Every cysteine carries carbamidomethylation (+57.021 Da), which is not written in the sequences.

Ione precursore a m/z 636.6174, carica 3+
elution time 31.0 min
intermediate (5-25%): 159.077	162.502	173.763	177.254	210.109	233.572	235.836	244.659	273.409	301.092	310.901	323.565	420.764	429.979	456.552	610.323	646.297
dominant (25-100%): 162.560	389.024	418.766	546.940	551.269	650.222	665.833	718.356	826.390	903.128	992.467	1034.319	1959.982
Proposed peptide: SAS(ph)FSEVKTGAENSSAQK 55%; else other 45%
Precursor neutral mass: 1906.830 Da
Interpreted peaks:
mz,ion
159.077,b2
610.323,y12^2
665.833,y13-18^2
718.356,y14^2
826.390,y16-98^2
992.467,y10

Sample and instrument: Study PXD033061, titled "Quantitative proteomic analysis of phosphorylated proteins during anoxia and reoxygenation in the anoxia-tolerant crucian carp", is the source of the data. The sample is from Carassius carassius. Digestion enzyme: trypsin. MS used: Q Exactive.